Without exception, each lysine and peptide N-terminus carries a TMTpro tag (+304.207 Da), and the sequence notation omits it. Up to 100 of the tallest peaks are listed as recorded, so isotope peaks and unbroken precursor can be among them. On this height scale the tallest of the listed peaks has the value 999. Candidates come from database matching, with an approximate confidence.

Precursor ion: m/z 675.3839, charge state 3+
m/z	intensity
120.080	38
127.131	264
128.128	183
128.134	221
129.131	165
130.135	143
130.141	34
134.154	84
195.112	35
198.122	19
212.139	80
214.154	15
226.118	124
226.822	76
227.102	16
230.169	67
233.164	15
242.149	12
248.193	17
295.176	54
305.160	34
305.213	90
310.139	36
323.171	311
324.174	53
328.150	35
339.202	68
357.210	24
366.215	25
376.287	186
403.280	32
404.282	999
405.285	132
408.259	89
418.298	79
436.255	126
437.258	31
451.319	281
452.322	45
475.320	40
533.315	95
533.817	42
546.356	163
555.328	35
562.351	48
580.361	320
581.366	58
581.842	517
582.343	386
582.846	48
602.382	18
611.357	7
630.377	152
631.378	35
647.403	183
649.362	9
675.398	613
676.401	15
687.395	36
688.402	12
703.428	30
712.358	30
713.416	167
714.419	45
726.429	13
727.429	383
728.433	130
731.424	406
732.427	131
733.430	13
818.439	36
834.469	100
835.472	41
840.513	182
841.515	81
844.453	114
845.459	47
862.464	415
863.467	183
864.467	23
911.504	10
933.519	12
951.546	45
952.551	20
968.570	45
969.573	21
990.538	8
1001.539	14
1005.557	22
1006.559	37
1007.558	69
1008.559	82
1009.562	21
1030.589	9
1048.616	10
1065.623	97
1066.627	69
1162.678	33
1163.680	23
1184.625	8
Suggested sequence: VPETMPPQLFEK
Confidence in the match: 99%
PTMs: only the fixed ones
Chemical formula: C81[13C]14H152N16[15N]4O25S
Theoretical neutral mass: 2023.1309 Da
Precursor error: -0.5 ppm
Explained intensity: 80%
Cleavages seen: 10 of 11
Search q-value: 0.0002
Residues the ladder does not order: P2-E3
Assigned peaks: 404.282 (b(1)+), 581.842 (y(7)++), 862.464 (b(5)+), 731.424 (b(4)+), 582.343 (y(7)++ isotope), 727.429 (y(3)+), 580.361 (y(2)+), 323.171 (int PPQ), 451.319 (y(1)+), 127.131 (reporter ion), 128.134 (reporter ion), 376.287 (a(1)+), 863.467 (b(5)+ isotope), 128.128 (reporter ion), 840.513 (y(4)+), 713.416 (b(4)-H2O+), 129.131 (reporter ion), 630.377 (b(3)+), 130.135 (reporter ion), 405.285 (b(1)+ isotope), 732.427 (b(4)+ isotope), 728.433 (y(3)+ isotope), 436.255 (int PPQL), 226.118 (int PQ), 844.453 (b(5)-H2O+), 834.469 (a(5)+), 1065.623 (y(6)+), 533.315 (y(6)++), 305.213 (cleaved tag), 134.154 (reporter ion), 841.515 (y(4)+ isotope), 1066.627 (y(6)+ isotope), 339.202 (int PQL), 581.366 (y(2)+ isotope), 324.174 (int PPQ isotope), 582.846 (y(7)++ 2nd isotope), 562.351 (y(2)-H2O+), 845.459 (b(5)-H2O+ isotope), 714.419 (b(4)-H2O+ isotope), 452.322 (y(1)+ isotope), 968.570 (y(5)+), 951.546 (y(5)-NH3+), 533.817 (y(6)++ isotope), 835.472 (a(5)+ isotope), 120.080 (Imm-F), 310.139 (int PET-H2O), 631.378 (b(3)+ isotope), 328.150 (int PET), 195.112 (int PP), 130.141 (reporter ion), 1162.678 (y(7)+), 437.258 (int PPQL isotope), 703.428 (a(4)+), 864.467 (b(5)+ 2nd isotope), 1163.680 (y(7)+ isotope), 969.573 (y(5)+ isotope), 952.551 (y(5)-NH3+ isotope), 198.122 (int PQ-CO), 602.382 (a(3)+), 227.102 (int PE), 214.154 (int QL-CO), 733.430 (b(4)+ 2nd isotope), 242.149 (int QL), 1184.625 (b(8)+)

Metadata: Digestion was done with trypsin. Spectra from Orbitrap Fusion Lumos.